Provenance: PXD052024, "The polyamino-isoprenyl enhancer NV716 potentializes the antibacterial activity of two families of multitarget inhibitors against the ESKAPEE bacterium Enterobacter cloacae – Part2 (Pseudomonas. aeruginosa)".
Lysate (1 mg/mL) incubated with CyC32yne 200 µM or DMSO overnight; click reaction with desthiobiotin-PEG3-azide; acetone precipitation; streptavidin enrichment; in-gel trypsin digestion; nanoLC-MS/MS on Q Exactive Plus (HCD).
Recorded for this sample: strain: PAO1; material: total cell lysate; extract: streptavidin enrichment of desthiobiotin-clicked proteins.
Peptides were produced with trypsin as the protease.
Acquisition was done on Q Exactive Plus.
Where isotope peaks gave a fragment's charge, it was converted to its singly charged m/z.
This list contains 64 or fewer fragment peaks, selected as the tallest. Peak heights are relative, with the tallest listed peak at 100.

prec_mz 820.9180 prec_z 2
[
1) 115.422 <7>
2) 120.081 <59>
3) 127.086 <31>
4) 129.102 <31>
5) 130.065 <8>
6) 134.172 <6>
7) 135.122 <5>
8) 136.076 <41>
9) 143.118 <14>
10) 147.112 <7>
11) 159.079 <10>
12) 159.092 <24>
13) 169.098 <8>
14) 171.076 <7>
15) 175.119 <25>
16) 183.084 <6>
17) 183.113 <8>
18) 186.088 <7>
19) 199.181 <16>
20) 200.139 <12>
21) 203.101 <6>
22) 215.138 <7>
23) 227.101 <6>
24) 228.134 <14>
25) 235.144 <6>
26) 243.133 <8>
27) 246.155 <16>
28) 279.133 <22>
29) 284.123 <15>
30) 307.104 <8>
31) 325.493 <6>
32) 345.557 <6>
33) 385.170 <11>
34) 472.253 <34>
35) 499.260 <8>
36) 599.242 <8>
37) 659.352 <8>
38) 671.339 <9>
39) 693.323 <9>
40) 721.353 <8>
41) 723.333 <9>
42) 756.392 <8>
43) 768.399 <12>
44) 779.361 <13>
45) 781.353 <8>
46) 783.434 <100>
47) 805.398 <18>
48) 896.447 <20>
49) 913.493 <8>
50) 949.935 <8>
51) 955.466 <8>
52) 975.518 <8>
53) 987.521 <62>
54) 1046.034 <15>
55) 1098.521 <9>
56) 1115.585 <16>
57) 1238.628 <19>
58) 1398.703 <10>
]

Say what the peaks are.
Imm-F at 120.081, y1 at 175.119, internal QG at 186.088, a2 at 215.138, internal PE at 227.101, b2 at 243.133, y2 at 246.155, internal GPE at 284.123, y4 at 472.253, y12²⁺ at 671.339, b7-H2O at 693.323, y14²⁺ at 756.392, y7 at 783.434, y8-NH3 at 913.493, b9 at 955.466, y9 at 987.521, y10 at 1115.585, y13 at 1398.703

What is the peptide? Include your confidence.
ELGPEQGFPTLPEAR (prob. 0.99)

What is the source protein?
Transcriptional regulator (CAZ10_26620, A0A241XKM4), residues 250 to 264; number of other genes with the same peptide: 6.

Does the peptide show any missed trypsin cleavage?
Count: 0.

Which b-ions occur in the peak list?
b2 and b9.

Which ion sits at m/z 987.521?
m/z: 987.521 | Ion: y9 | Description: the last 9 residues (GFPTLPEAR), charge 1+